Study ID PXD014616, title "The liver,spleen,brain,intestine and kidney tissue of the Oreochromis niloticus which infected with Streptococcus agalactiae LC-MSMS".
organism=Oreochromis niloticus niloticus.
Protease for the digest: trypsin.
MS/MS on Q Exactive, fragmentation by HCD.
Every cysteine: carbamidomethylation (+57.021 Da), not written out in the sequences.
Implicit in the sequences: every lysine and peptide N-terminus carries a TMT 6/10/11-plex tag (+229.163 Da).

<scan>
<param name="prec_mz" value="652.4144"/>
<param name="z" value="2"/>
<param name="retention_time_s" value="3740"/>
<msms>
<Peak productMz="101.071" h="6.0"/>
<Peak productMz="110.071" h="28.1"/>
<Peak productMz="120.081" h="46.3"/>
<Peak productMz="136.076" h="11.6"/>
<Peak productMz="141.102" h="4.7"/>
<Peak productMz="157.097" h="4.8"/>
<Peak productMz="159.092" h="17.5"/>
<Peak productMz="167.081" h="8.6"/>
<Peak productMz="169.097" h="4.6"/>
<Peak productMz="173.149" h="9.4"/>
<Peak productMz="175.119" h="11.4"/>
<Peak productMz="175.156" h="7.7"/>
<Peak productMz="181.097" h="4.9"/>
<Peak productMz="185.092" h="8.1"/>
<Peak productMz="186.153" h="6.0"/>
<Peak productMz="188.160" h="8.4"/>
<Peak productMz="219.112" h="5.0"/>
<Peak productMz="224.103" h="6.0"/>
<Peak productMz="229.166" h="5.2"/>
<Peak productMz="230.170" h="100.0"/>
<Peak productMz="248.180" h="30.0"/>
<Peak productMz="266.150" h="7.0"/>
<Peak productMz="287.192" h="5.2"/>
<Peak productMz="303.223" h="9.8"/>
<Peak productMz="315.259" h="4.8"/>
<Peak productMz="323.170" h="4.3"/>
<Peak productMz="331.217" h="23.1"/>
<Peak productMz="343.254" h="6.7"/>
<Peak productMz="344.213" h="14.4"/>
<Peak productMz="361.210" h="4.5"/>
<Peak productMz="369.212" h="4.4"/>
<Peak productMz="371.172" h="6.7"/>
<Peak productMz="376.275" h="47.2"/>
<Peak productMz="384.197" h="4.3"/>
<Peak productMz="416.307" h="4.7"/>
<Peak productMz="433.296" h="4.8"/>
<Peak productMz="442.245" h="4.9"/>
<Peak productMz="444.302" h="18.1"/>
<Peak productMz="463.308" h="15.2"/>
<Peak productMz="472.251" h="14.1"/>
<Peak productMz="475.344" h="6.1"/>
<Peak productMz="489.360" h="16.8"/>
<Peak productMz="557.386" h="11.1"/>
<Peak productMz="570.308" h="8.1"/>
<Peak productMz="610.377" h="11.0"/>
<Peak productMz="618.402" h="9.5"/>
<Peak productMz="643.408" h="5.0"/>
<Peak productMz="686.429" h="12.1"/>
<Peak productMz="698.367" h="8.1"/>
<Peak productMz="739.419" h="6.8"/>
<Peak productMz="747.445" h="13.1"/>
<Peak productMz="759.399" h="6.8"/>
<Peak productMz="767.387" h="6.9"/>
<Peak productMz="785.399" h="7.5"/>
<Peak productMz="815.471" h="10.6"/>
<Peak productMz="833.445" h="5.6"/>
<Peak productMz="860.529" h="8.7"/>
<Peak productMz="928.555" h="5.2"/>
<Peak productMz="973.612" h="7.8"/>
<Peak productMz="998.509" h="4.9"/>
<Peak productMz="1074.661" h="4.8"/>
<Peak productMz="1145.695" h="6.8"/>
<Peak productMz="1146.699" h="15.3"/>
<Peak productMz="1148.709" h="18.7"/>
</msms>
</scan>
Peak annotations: y1 at 376.28, y2 at 489.36, y3 at 618.40, y4 at 747.45, y5 at 860.53, y6 at 973.61, b1 at 331.22, b2 at 444.30, b3 at 557.39, b4 at 686.43, b5 at 815.47, b6 at 928.56, a1 at 303.22, a2 at 416.31, precursor-18^2 at 643.41, cleaved tag at 230.17
Sequence: TLIEELK
Reliability: highly likely
Modified residues: only the fixed ones
Theoretical neutral mass: 1302.8164 Da
Precursor error: -1.7 ppm
Intensity explained: 40%
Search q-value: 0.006